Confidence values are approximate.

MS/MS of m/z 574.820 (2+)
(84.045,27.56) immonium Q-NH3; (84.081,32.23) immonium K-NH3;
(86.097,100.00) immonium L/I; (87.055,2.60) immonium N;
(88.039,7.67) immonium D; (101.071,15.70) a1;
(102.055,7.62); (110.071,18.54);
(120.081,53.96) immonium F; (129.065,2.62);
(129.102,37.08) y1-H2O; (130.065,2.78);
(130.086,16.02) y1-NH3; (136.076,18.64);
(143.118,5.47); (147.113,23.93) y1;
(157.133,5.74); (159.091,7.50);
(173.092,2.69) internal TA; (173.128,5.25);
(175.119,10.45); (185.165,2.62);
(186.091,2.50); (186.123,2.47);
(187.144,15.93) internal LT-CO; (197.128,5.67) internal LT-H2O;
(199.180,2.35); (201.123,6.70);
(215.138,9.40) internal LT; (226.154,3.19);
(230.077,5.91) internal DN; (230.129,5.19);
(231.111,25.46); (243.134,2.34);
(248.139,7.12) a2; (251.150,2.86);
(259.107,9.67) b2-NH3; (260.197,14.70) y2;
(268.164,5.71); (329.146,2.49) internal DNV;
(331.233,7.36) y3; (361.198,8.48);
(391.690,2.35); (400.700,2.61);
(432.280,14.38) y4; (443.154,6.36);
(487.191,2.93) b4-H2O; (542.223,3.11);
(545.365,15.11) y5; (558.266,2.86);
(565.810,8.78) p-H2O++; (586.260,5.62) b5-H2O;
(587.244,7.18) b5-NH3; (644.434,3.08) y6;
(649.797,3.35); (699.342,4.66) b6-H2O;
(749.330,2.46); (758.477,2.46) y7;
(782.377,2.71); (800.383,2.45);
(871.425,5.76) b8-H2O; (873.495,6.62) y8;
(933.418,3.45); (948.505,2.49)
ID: QFDNVLTALK (prob. 0.99)
Backbone bonds with an ion: 8 of 9
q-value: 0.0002
Precursor neutral mass: 1147.625 Da
Stretches of unproven order: Q1-F2

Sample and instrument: The sample originates from Mytilus edulis. The sample: material: digestive gland mitochondria; extract: phosphoprotein enrichment; treatment: hypoxia-reoxygenation (10 min anoxia, 15 min reoxygenation). The protease here was trypsin. Spectrometer: Q Exactive.